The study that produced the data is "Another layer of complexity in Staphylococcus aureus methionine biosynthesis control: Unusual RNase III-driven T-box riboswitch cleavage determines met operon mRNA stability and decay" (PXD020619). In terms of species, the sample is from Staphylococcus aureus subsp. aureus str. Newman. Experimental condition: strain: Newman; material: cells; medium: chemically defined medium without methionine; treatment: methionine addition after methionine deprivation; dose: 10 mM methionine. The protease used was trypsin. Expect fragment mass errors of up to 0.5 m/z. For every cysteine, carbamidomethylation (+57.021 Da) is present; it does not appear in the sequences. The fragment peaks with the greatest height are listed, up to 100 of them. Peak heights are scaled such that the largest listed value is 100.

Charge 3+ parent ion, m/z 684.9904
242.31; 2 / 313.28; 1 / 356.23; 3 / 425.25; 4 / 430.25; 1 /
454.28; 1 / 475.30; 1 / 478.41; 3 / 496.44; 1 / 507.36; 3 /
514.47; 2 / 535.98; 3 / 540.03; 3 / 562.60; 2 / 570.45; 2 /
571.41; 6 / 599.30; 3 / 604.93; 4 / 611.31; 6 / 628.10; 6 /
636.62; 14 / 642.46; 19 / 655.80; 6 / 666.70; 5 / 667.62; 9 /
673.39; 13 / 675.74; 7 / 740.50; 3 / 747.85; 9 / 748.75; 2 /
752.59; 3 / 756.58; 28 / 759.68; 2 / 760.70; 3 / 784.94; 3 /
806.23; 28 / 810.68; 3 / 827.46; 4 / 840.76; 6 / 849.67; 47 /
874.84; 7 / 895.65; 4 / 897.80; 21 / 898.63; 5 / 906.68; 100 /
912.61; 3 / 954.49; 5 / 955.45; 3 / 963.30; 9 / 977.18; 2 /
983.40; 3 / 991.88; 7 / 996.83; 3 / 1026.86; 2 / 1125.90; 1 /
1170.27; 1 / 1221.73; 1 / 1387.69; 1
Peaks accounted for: 611.31 (y5), 740.50 (y6), 827.46 (y7), 478.41 (y8^2), 535.98 (y9^2), 571.41 (y10^2), 628.10 (y11^2), 756.58 (y13^2), 849.67 (y15^2), 906.68 (y16^2), 963.30 (y17^2), 356.23 (b4), 912.61 (b9), 642.46 (a7 or y17^3), 806.23 (y14^2 or b16-H2O^2), 897.80 (y16-H2O^2 or y16-NH3^2)
Hits: {"AGINSVQELADKSEADM(ox)MK": "50%", "AGINSVQELADKSEADMM(ox)K": "45%"}
The peaks do not settle the modification site.
Organism: Staphylococcus aureus | Measured neutral mass: 2051.949 Da